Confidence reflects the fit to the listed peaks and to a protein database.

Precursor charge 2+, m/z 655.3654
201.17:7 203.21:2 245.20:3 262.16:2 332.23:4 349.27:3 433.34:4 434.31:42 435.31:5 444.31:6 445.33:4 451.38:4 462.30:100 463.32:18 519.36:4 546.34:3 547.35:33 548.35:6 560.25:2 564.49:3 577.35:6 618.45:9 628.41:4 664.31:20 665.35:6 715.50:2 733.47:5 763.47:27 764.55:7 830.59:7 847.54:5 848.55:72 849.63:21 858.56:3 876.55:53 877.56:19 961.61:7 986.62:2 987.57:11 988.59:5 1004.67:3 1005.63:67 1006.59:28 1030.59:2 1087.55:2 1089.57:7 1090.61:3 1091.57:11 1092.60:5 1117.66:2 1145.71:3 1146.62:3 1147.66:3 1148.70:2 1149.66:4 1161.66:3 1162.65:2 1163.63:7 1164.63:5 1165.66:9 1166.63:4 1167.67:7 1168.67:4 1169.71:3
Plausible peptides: {"(itraq8)-ELVSDISSR": "very strong, 99%"}
Chemical formula: C48[13C]7H96N15[15N]O20
Precursor error: -2.3 ppm
Backbone bonds with an ion: 7 of 8
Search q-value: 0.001
Protein: AT hook containing transcription factor 1 (Ahctf1, A0A0G2K160)
Residues: 2189-2197
Order not fixed by the main ion series: S8-R9
Interpreted peaks: y(2) at 262.16, y(3) at 349.27, y(4) at 462.30, y(5) at 577.35, y(6) at 664.31, y(7) at 763.47, y(8) at 876.55, b(1) at 434.31, b(2) at 547.35, b(4) at 733.47, b(5) at 848.55, b(6) at 961.61, y(2)-NH3 at 245.20, y(3)-NH3 at 332.23, y(4)-H2O at 444.31, y(5)-NH3 at 560.25, y(8)-H2O at 858.56, b(3)-H2O at 628.41, b(4)-H2O at 715.50, b(5)-H2O at 830.59, b(7)-H2O at 1030.59, b(8)-H2O at 1117.66, a(2) at 519.36, a(3) at 618.45, b(1) 13C at 435.31, y(4) 13C at 463.32, b(2) 13C at 548.35, y(6) 13C at 665.35, y(7) 13C at 764.55, b(5) 13C at 849.63, y(8) 13C at 877.56

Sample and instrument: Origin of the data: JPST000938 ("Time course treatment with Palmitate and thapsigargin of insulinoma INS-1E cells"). Sample species: Rattus rattus. The sample: material: INS-1E insulinoma cells; strain: INS-1E. Peptides were generated by digestion with trypsin. The peptide ions were fragmented by CID; the mass spectrometer was LTQ Orbitrap Velos. MS2 resolution: low (0.5 m/z tolerance).